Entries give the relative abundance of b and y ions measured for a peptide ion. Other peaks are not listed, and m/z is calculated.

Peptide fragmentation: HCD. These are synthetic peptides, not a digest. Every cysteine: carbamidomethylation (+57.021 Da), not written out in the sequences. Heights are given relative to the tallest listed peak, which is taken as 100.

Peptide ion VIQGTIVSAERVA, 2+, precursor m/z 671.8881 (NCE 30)
189.123 : 2 (y2); 213.160 : 39 (b2); 341.218 : 29 (b3)
345.224 : 9 (y3); 398.240 : 6 (b4); 474.267 : 13 (y4)
499.287 : 13 (b5); 545.304 : 22 (y5); 565.812 : 21 (y11++)
577.830 : 3 (b11++); 612.372 : 5 (b6); 632.336 : 91 (y6)
731.405 : 100 (y7); 844.489 : 51 (y8); 945.536 : 24 (y9)
1002.558 : 90 (y10); 1130.616 : 54 (y11)

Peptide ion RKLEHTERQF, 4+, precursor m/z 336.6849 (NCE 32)
166.086 : 50 (y1); 222.134 : 14 (b5+++); 285.203 : 51 (b2)
332.698 : 100 (b5++); 350.865 : 41 (b8+++); 383.222 : 22 (b6++)
398.287 : 13 (b3); 450.246 : 34 (y3); 527.330 : 38 (b4)
579.289 : 40 (y4); 680.336 : 37 (y5)

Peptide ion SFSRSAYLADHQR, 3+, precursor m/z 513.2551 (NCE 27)
175.119 : 12 (y1); 220.622 : 31 (y3++); 235.108 : 8 (b2)
278.135 : 15 (y4++); 303.178 : 19 (y2); 313.654 : 31 (y5++)
318.659 : 5 (b6++); 370.196 : 27 (y6++); 400.190 : 10 (b7++)
440.236 : 48 (y3); 451.728 : 7 (y7++); 456.732 : 10 (b8++)
478.241 : 5 (b4); 492.251 : 5 (b9++); 530.762 : 3 (y9++)
549.764 : 2 (b10++); 555.263 : 67 (y4); 565.273 : 3 (b5)
618.294 : 7 (b11++); 626.300 : 100 (y5); 636.310 : 35 (b6)
652.329 : 46 (y11++); 682.323 : 4 (b12++); 725.863 : 8 (y12++)
739.385 : 24 (y6); 799.373 : 100 (b7); 902.448 : 3 (y7)
912.457 : 31 (b8); 983.495 : 5 (b9); 1098.521 : 13 (b10)

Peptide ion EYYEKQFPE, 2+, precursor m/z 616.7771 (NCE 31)
148.060 : 2 (y1); 245.113 : 100 (y2); 293.113 : 15 (b2)
392.182 : 10 (y3); 456.177 : 3 (b3); 585.219 : 2 (b4)
648.335 : 9 (y5); 713.314 : 2 (b5); 777.378 : 8 (y6)
841.373 : 5 (b6); 940.441 : 8 (y7); 988.441 : 6 (b7)

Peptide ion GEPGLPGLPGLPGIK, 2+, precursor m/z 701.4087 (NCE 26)
187.071 : 2 (b2); 284.124 : 2 (b3); 341.146 : 5 (b4)
414.271 : 9 (y4); 454.230 : 41 (b5); 474.797 : 15 (y10++)
531.340 : 3 (y11++); 608.377 : 83 (y13++); 681.429 : 19 (y7)
721.388 : 4 (b8); 794.513 : 1 (y8); 851.535 : 3 (y9)
948.588 : 100 (y10); 988.546 : 1 (b11); 1061.672 : 1 (y11)
1118.693 : 2 (y12); 1215.746 : 2 (y13)

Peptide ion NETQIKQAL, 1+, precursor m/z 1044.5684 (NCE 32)
244.093 : 68 (b2); 331.198 : 7 (y3); 345.140 : 24 (b3)
459.293 : 84 (y4); 473.199 : 100 (b4); 572.377 : 16 (y5)
586.283 : 61 (b5); 714.378 : 12 (b6); 842.437 : 79 (b7)
913.474 : 42 (b8)

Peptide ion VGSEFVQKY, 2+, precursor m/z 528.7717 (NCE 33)
157.097 : 74 (b2); 182.081 : 43 (y1); 244.129 : 21 (b3)
310.176 : 97 (y2); 373.172 : 12 (b4); 438.235 : 50 (y3)
450.727 : 1 (y7++); 520.240 : 40 (b5); 537.303 : 38 (y4)
619.309 : 6 (b6); 684.372 : 59 (y5); 747.367 : 5 (b7)
813.414 : 17 (y6); 900.446 : 38 (y7); 957.468 : 100 (y8)

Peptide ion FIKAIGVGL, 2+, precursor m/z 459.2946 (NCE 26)
132.102 : 33 (y1); 189.123 : 100 (y2); 261.160 : 11 (b2)
288.192 : 4 (y3); 345.213 : 4 (y4); 365.237 : 1 (b7++)
389.255 : 3 (b3); 393.747 : 2 (b8++); 458.297 : 3 (y5)
460.292 : 9 (b4); 529.334 : 2 (y6); 573.376 : 10 (b5)
630.397 : 22 (b6); 657.429 : 70 (y7); 729.466 : 38 (b7)
770.513 : 7 (y8); 786.487 : 20 (b8)

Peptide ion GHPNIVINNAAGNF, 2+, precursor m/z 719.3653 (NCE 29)
166.086 : 21 (y1); 195.088 : 45 (b2); 280.129 : 42 (y2)
337.151 : 30 (y3); 406.183 : 9 (b4); 408.188 : 22 (y4)
423.235 : 14 (b8++); 479.225 : 7 (y5); 480.257 : 88 (b9++)
515.775 : 100 (b10++); 519.267 : 43 (b5); 551.294 : 29 (b11++)
579.804 : 17 (b12++); 618.336 : 88 (b6); 707.311 : 7 (y7)
731.420 : 89 (b7); 820.395 : 9 (y8); 845.463 : 32 (b8)
959.506 : 31 (b9); 1030.543 : 76 (b10); 1101.580 : 63 (b11)
1158.601 : 40 (b12)